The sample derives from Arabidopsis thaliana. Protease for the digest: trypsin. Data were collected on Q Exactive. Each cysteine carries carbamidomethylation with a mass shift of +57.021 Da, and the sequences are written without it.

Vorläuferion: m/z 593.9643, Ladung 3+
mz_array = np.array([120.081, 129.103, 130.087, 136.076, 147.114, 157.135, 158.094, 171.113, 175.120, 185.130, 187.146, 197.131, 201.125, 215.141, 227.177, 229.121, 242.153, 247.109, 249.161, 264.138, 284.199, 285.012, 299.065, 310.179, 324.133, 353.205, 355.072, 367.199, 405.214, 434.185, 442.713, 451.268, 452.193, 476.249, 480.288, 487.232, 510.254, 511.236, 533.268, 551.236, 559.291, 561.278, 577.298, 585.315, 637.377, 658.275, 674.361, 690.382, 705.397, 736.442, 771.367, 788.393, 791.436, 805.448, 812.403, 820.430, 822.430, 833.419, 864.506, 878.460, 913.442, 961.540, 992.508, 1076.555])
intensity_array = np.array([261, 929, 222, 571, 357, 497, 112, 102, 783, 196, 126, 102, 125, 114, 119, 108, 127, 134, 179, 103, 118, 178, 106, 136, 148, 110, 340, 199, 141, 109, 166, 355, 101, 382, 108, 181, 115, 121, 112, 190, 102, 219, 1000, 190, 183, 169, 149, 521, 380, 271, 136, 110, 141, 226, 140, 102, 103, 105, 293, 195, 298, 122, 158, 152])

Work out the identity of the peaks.
y(5) (577.298), y(1) (175.120), Y immonium (136.076), y(6) (690.382), y(4) (476.249), y(8) (878.460), b(5)-NH3 (658.275), b(7)-H2O^2 (442.713), y(9) (992.508), y(7) (791.436), y(3) (405.214), b(4)-NH3 (511.236), b(4)-H2O (510.254), y(1)-NH3 (158.094), a(2) (264.138), y(5)-H2O (559.291)

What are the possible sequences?
QYVHM(ox)LNSTLTATER
Confidence in the match: very high
Close rivals: n/a

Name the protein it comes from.
Serine--tRNA ligase, cytoplasmic (At5g27470, Q39230), residues 388 to 402 (other genes whose proteins hold it: 1).

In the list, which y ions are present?
y1, y3, y4, y5, y6, y7, y8 and y9.